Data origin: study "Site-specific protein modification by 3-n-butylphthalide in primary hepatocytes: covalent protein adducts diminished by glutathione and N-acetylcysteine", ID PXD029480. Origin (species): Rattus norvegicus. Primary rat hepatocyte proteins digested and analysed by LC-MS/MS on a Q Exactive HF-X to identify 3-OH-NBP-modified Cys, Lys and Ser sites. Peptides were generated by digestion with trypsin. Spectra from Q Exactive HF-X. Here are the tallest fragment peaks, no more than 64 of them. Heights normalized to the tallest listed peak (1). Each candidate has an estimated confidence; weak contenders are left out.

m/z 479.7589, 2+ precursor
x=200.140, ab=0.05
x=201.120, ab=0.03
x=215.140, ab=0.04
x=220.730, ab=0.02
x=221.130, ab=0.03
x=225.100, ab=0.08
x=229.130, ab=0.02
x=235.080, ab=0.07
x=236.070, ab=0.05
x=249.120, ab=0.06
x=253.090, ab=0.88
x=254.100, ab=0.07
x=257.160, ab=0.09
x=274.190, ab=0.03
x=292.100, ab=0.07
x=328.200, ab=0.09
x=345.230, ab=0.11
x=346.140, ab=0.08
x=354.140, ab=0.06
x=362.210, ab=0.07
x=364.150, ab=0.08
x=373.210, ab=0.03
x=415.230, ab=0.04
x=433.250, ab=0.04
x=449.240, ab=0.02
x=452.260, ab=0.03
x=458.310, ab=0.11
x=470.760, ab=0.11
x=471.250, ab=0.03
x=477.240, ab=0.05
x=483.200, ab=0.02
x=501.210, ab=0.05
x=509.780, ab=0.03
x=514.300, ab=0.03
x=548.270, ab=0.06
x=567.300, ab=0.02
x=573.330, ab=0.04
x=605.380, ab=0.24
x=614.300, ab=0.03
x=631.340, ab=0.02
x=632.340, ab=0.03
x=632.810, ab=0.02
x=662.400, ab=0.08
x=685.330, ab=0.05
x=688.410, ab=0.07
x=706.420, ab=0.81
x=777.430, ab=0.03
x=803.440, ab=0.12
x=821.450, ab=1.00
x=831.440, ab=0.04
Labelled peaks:
mz,ion
274.190,y2+
345.230,y3+
458.310,y4+
605.380,y5+
706.420,y6+
821.450,y7+
253.090,b2+
354.140,b3+
501.210,b4+
614.300,b5+
685.330,b6+
257.160,y2-NH3+
328.200,y3-NH3+
688.410,y6-H2O+
803.440,y7-H2O+
235.080,b2-H2O+
483.200,b4-H2O+
225.100,a2+
470.760,prec-H2O++
471.250,prec-NH3++
346.140,internal DTF-H2O
362.210,internal TFL
364.150,internal DTF
Call: HDTFLAVR
Probability: 99%
Modifications: none
Molecular formula: C43H67N13O12
Calculated monoisotopic mass: 957.5032 Da
Mass error: +0.0 ppm
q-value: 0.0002
Organism: Rattus norvegicus
Observed mass: 957.503 Da
Order taken from the database: V7-R8